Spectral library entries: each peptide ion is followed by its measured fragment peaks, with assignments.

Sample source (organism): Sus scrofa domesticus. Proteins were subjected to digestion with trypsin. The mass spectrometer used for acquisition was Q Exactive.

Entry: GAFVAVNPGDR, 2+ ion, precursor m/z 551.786
mz 120.081 ab 100.0 assignment imm(F)
mz 728.367 ab 63.0 assignment y7
mz 129.102 ab 53.6
mz 110.071 ab 33.8
mz 175.119 ab 33.8 assignment y1
mz 276.134 ab 29.7 assignment b3
mz 657.330 ab 28.1 assignment y6
mz 136.076 ab 23.1
mz 718.403 ab 20.5
mz 827.438 ab 18.3 assignment y8
mz 147.113 ab 18.0
mz 143.118 ab 16.7 assignment int. VA-CO
mz 171.113 ab 16.1 assignment int. VA
mz 558.262 ab 16.1 assignment y5
mz 214.118 ab 15.0 assignment int. VN
mz 444.218 ab 14.4 assignment y4
mz 185.165 ab 13.7
mz 427.193 ab 13.2 assignment y4-NH3
mz 219.149 ab 12.0
mz 186.124 ab 11.5 assignment int. VN-CO
mz 213.159 ab 10.3
mz 130.086 ab 10.3
mz 421.219 ab 10.1
mz 141.102 ab 10.0
mz 285.155 ab 9.9 assignment int. AVN
mz 231.113 ab 9.0
mz 101.071 ab 8.9 assignment a2
mz 307.104 ab 8.8
mz 439.230 ab 8.4
mz 201.123 ab 8.4
mz 171.149 ab 8.2
mz 169.097 ab 7.3
mz 831.422 ab 7.1
mz 228.134 ab 7.0
mz 102.055 ab 6.9
mz 519.240 ab 6.6
mz 183.113 ab 6.5
mz 129.066 ab 6.4 assignment b2
mz 199.144 ab 6.3
mz 607.345 ab 6.1
Assignment confidence: 0.99

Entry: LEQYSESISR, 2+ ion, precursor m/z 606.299
mz 129.102 ab 100.0
mz 841.407 ab 56.6 assignment y7
mz 678.344 ab 55.6 assignment y6
mz 136.076 ab 47.3 assignment imm(Y)
mz 215.138 ab 45.9 assignment a2
mz 318.181 ab 43.2
mz 395.034 ab 42.5
mz 101.071 ab 41.3 assignment imm(Q)
mz 110.072 ab 37.1
mz 969.457 ab 33.4 assignment y8
mz 120.081 ab 30.1
mz 102.055 ab 26.7 assignment imm(E)
mz 247.144 ab 24.2
mz 171.112 ab 23.7
mz 536.330 ab 15.3
mz 240.135 ab 14.3
mz 952.428 ab 13.8 assignment y8-NH3
mz 243.134 ab 13.2 assignment b2
mz 147.113 ab 12.9
mz 377.022 ab 12.5
mz 783.394 ab 12.2
mz 175.119 ab 12.1 assignment y1
mz 163.458 ab 11.2
mz 1010.517 ab 11.0
mz 1098.501 ab 11.0 assignment y9
mz 203.151 ab 10.7
mz 130.086 ab 9.7
mz 462.261 ab 9.4 assignment y4
mz 143.119 ab 9.3
mz 219.148 ab 9.1
mz 591.310 ab 9.1 assignment y5
mz 427.371 ab 9.1
mz 155.082 ab 8.7
mz 970.445 ab 8.6
mz 199.072 ab 8.2
mz 247.108 ab 8.1
mz 653.893 ab 7.9
mz 1110.320 ab 7.9
mz 854.462 ab 7.8
mz 476.230 ab 7.6 assignment y8-H2O++
Assignment confidence: 0.99

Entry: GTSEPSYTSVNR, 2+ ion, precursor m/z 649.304
mz 923.458 ab 100.0 assignment y8
mz 129.102 ab 57.7
mz 826.404 ab 22.3 assignment y7
mz 228.098 ab 22.2 assignment b3-H2O
mz 210.087 ab 22.0
mz 110.072 ab 18.5
mz 203.150 ab 17.9
mz 576.310 ab 17.8 assignment y5
mz 240.134 ab 15.7
mz 739.374 ab 15.2 assignment y6
mz 462.232 ab 13.4 assignment y8++
mz 235.119 ab 12.6
mz 185.092 ab 12.3 assignment int. PS
mz 136.076 ab 12.3 assignment imm(Y)
mz 217.082 ab 11.6 assignment int. SE
mz 175.119 ab 10.5 assignment y1
mz 199.071 ab 10.2 assignment int. SE-H2O
mz 239.150 ab 9.6
mz 159.077 ab 8.7 assignment b2
mz 101.071 ab 8.6
mz 655.286 ab 8.3
mz 189.087 ab 8.2 assignment int. TS
mz 339.130 ab 8.1
mz 475.264 ab 7.8 assignment y4
mz 131.081 ab 6.7 assignment a2
mz 1139.536 ab 6.4 assignment y10
mz 752.334 ab 6.2
mz 102.055 ab 6.1 assignment imm(E)
mz 332.134 ab 6.0
mz 195.088 ab 6.0
mz 542.779 ab 5.9
mz 754.353 ab 5.7
mz 882.411 ab 5.6
mz 357.141 ab 5.5 assignment b4-H2O
mz 851.403 ab 5.4
mz 166.061 ab 5.3
mz 157.097 ab 5.2 assignment int. PS-CO
mz 905.457 ab 5.1
mz 102.609 ab 4.9
mz 526.240 ab 4.9
Assignment confidence: 0.99

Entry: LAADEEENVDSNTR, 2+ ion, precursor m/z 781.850
mz 185.128 ab 100.0 assignment b2
mz 477.240 ab 79.3 assignment y4
mz 157.133 ab 66.4 assignment a2
mz 592.266 ab 65.0 assignment y5
mz 805.385 ab 60.1 assignment y7
mz 341.065 ab 58.9
mz 934.423 ab 56.4 assignment y8
mz 1063.478 ab 43.1 assignment y9
mz 1307.537 ab 39.7 assignment y11
mz 129.102 ab 39.5
mz 1378.549 ab 33.3 assignment y12
mz 175.119 ab 29.9 assignment y1
mz 691.330 ab 29.7 assignment y6
mz 1192.491 ab 29.0 assignment y10
mz 1064.450 ab 26.5
mz 656.511 ab 25.1
mz 679.173 ab 23.9
mz 735.971 ab 13.2
mz 136.076 ab 13.1
mz 700.146 ab 12.9
mz 1308.503 ab 12.6
mz 110.071 ab 12.4
mz 258.108 ab 11.8 assignment int. AAD
mz 249.090 ab 11.7
mz 653.683 ab 11.6
mz 245.077 ab 11.3 assignment int. DE
mz 102.055 ab 11.2 assignment imm(E)
mz 120.081 ab 11.2
mz 721.752 ab 11.0
mz 660.459 ab 10.8
mz 744.478 ab 10.8
mz 270.144 ab 10.7
mz 163.416 ab 10.4
mz 764.339 ab 10.4
mz 664.692 ab 10.3
mz 371.191 ab 9.9 assignment b4
mz 672.316 ab 9.8
mz 178.053 ab 9.5
mz 383.228 ab 9.4
mz 284.160 ab 9.1
Assignment confidence: 0.99

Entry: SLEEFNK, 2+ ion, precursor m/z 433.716
mz 173.128 ab 100.0 assignment a2
mz 318.188 ab 77.6
mz 129.102 ab 48.9 assignment y1-H2O
mz 363.023 ab 44.1
mz 120.081 ab 39.4 assignment imm(F)
mz 110.071 ab 24.7
mz 361.025 ab 18.5
mz 666.310 ab 18.2 assignment y5
mz 175.119 ab 17.0
mz 201.123 ab 16.2 assignment b2
mz 136.076 ab 15.1
mz 226.118 ab 14.7
mz 261.156 ab 13.6 assignment y2
mz 288.203 ab 11.2
mz 102.055 ab 11.1 assignment imm(E)
mz 416.189 ab 10.4
mz 157.133 ab 9.8
mz 408.223 ab 9.5 assignment y3
mz 147.113 ab 9.1 assignment y1
mz 346.975 ab 8.9
mz 259.093 ab 8.8
mz 244.131 ab 7.7 assignment y2-NH3
mz 227.114 ab 7.4
mz 648.298 ab 6.9 assignment y5-H2O
mz 241.082 ab 6.6
mz 129.066 ab 6.6
mz 214.130 ab 6.1
mz 231.096 ab 6.1
mz 167.056 ab 5.9
mz 167.082 ab 5.7
mz 158.092 ab 5.6
mz 215.139 ab 3.8
mz 195.076 ab 3.7
mz 130.086 ab 3.5 assignment y1-NH3
mz 101.071 ab 3.5
mz 128.107 ab 3.3
mz 359.167 ab 3.2
mz 338.181 ab 3.2
mz 537.266 ab 3.1 assignment y4
mz 388.193 ab 3.1
Assignment confidence: 0.99